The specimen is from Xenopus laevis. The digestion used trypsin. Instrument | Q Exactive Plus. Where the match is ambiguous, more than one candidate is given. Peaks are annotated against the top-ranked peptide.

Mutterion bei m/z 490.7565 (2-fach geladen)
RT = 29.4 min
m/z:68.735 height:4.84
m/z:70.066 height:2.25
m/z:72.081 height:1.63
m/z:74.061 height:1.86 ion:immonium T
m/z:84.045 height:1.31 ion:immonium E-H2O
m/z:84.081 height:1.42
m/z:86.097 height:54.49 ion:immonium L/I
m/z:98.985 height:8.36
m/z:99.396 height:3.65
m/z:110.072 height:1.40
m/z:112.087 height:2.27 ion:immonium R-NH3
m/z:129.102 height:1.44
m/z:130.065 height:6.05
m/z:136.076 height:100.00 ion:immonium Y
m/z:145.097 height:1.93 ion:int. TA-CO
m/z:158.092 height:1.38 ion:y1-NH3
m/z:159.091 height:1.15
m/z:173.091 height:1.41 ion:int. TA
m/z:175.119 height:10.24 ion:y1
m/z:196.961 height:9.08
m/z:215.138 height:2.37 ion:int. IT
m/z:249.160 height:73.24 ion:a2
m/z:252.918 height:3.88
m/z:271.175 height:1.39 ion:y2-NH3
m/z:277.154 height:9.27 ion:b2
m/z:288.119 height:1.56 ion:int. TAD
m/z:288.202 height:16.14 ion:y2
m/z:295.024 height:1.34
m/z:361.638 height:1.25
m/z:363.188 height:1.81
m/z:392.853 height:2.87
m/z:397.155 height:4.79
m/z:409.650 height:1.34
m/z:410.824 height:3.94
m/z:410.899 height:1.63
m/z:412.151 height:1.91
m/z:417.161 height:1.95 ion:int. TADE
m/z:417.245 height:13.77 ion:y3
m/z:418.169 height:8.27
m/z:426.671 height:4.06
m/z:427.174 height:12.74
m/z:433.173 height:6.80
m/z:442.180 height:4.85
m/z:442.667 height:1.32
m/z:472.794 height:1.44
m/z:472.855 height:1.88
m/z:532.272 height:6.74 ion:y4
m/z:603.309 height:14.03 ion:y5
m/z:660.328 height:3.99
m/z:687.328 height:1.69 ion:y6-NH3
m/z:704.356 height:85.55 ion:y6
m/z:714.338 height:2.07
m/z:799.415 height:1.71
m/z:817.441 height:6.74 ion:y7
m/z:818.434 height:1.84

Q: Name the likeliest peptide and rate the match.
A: YITADELR
Certainty: 0.99
Could also be: none close

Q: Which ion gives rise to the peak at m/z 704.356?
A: At m/z 704.356 the ion is y6, which denotes the last 6 residues (TADELR), charge 1+.

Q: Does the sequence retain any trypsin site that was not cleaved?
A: None present.

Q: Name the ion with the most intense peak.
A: It is immonium Y at m/z 136.076: the immonium ion of tyrosine.